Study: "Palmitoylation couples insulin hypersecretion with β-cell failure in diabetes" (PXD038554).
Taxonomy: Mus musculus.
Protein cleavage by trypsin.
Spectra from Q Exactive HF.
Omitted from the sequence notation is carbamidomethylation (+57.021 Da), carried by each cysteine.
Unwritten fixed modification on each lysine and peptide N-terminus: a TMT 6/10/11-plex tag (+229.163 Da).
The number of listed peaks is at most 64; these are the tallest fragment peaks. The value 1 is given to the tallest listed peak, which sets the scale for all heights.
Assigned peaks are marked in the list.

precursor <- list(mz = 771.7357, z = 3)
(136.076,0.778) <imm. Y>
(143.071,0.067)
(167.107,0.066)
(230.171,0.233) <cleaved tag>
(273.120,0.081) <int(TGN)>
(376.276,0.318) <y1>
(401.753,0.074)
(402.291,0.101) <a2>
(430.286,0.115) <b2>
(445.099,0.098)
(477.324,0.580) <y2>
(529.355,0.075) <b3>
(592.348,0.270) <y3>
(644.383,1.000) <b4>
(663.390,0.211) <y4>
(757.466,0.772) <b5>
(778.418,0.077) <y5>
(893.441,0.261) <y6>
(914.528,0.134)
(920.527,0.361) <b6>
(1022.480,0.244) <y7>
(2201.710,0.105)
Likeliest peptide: SIVDLYTGNVEDDADTK
Assignment confidence: very high, 99%
Also possible: n/a
Modifications: only the fixed ones
Elemental formula: C94[13C]8H163N21[15N]2O37
Monoisotopic mass: 2312.1789 Da
Precursor mass error: +2.7 ppm
Share of listed intensity explained: 91%
Backbone bonds with an ion: 12 of 16
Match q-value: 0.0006
Source protein: ERO1-like protein beta (Ero1b, Q8R2E9)
Neutral mass: 2312.185 Da
Stretches of unproven order: S1-I2, T7-V10